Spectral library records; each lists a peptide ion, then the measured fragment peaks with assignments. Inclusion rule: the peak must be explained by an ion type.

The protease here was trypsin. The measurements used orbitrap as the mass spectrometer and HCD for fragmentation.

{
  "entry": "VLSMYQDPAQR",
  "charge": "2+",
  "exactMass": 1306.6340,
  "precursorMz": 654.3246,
  "mz": [101.071,104.053,136.076,141.103,169.098,173.129,175.120,185.166,191.086,201.125,213.161,219.081,282.183,286.154,292.131,297.157,300.193,407.159,431.238,454.243,471.270,586.298,697.334,714.357,877.421,1008.464,1095.496,1208.574],
  "intensity": [166,61,331,88,83,45,197,469,90,73,273,71,119,39,38,101,157,39,69,105,999,115,43,173,263,103,387,51],
  "label": ["Imm-Q","Imm-M","Imm-Y","int PA-CO","int PA","int LS-CO","y1","a2","int SM-CO","int LS","b2","int SM","b3-H2O","y2-NH3","int YQ","int PAQ","b3","int YQD","b4","y4-NH3","y4","y5","y6-NH3","y6","y7","y8","y9","y10"]
}
Confidence: secure

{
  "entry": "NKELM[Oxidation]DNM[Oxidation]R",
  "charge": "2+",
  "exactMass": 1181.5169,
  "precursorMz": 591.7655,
  "mz": [102.055,112.087,158.093,175.120,226.120,243.146,354.176,355.160,372.191,436.197,487.229,632.314,634.264,747.347,811.353,876.390,940.386],
  "intensity": [78,81,192,999,361,221,69,102,261,84,100,63,216,444,141,573,110],
  "label": ["Imm-E","Imm-R-NH3","y1-NH3","y1","b2-NH3","b2","b3-H2O","b3-NH3","b3","y3","y4-CH4SO","b5","y5-CH4SO","b6","y6","y7-CH4SO","y7"]
}
Confidence: secure